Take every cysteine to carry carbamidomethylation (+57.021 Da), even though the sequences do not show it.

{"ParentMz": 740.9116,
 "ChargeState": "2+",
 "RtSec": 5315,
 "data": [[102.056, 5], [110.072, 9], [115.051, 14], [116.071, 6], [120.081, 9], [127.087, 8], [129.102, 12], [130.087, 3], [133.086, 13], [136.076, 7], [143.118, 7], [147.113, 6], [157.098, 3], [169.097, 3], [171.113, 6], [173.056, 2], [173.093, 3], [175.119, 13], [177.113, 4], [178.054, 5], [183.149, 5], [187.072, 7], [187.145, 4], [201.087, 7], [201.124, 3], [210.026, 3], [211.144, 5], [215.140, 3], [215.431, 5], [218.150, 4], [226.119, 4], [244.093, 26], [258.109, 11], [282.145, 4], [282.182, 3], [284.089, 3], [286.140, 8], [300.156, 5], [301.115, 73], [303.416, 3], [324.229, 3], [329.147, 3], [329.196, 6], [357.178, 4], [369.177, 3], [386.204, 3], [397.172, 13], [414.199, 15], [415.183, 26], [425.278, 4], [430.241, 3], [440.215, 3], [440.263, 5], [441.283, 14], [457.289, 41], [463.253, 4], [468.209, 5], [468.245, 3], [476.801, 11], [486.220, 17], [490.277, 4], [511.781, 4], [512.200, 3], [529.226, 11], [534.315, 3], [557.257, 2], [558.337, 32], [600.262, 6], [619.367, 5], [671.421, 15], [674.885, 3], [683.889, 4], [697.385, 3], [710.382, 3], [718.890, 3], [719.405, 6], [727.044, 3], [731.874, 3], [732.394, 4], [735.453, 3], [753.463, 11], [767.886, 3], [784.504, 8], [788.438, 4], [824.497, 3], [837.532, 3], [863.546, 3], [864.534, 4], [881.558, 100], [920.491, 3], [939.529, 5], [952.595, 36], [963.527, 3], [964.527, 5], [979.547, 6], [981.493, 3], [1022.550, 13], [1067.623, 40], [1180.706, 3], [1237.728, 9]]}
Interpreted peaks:
102.056,imm E
115.051,b1
129.102,y1-H2O
130.087,y1-NH3
143.118,int GL-CO
147.113,y1
169.097,int AP
171.113,int GL
183.149,int PL-CO
187.072,int EG
187.145,int LT-CO
211.144,int PL
215.140,int LT
244.093,b2
282.145,int EGL-H2O
282.182,int APL
286.140,int GLD
300.156,int EGL
301.115,b3
324.229,int PLL
357.178,int GLDA
386.204,a4
414.199,b4
415.183,int EGLD
425.278,int PLLT
440.263,y4-NH3
441.283,y8 2+
457.289,y4
476.801,y9 2+
529.226,b5
534.315,y10 2+
558.337,y5
600.262,b6
619.367,y12 2+
671.421,y6
674.885,y13-H2O 2+
683.889,y13 2+
732.394,prec-NH3 2+
784.504,y7
863.546,y8-H2O
864.534,y8-NH3
881.558,y8
952.595,y9
1067.623,y10
1180.706,y11
1237.728,y12
Putative peptide: (+43.01)-AEGLDAPLLTPGRK
Estimated confidence: good
Alternative assignments: n/a
Molecular formula: C64H109N19O21
Theoretical neutral mass: 1479.8045 Da
Precursor error: +2.8 ppm
Bond coverage: 11 of 13
Species: Candidatus Nitrospira
Neutral mass: 1479.809 Da
Residues the ladder does not order: P11-R13

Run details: Species of origin: Candidatus Nitrospira inopinata. Digested with trypsin. Instrument: Q Exactive HF; fragmentation: HCD.